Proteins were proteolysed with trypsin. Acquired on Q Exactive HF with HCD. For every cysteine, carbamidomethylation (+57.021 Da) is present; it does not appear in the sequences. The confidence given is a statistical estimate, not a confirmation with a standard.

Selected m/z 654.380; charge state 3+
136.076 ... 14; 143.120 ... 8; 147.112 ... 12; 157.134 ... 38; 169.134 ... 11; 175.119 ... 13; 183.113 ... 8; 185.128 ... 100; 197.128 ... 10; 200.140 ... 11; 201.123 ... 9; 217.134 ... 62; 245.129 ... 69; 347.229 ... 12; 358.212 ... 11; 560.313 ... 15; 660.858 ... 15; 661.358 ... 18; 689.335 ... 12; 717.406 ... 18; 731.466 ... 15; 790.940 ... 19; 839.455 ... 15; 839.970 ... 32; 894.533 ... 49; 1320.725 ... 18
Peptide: IAVPFISTTHYSLLASLK, probability 90%
Theoretical neutral mass: 1960.1033 Da
Cleavages seen: 9 of 17
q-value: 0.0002
Precursor neutral mass: 1960.118 Da
Fragment ions:
mz,ion
147.112,y1 +K
347.229,y3 +SL
731.466,y7
894.533,y8 +Y
1320.725,y12
660.858,y12++
717.406,y13++ +I
790.940,y14++ +F
839.455,y15++ +P
185.128,b2 +IA
201.123,y4-NH3++
157.134,a2
169.134,VP-CO internal
197.128,VP internal
217.134,PF-CO internal
245.129,PF internal
358.212,PFI internal
136.076,Imm-Y
661.358,y12++ isotope